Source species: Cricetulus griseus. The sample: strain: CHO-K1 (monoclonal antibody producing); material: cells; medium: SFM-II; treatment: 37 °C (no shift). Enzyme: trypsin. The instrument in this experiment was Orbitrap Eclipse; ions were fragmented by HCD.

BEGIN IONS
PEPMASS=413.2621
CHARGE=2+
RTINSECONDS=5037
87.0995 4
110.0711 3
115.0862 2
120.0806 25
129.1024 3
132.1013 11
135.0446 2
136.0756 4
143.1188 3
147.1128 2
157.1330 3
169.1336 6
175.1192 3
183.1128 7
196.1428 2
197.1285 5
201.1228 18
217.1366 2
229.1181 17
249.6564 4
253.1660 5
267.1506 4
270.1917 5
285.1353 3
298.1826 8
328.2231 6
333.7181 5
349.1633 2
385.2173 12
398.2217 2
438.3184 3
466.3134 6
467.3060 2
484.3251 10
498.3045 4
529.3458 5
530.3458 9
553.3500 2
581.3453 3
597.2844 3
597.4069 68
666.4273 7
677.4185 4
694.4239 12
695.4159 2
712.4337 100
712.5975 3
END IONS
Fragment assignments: y1 132.1013 | y3 328.2231 | y4 484.3251 | y5 597.4069 | y6 712.4337 | b2 229.1181 | b4 498.3045 | b4^2 249.6564 | b5^2 298.1826 | b6 694.4239 | y4-18 466.3134 | y6-17 695.4159 | a2 201.1228 | a6 666.4273 | int. PV-28 169.1336 | int. PV 197.1285 | int. LR 270.1917 | int. DLR 385.2173
Interpretation: IDLRPVL (99%)
Mods: none
Formula: C38H68N10O10
Monoisotopic mass: 824.5120 Da
Mass error: -2.8 ppm
Intensity explained: 71%
Neutral mass: 824.510 Da
Termini: one end was not made by the enzyme
Order not shown by the fragments: none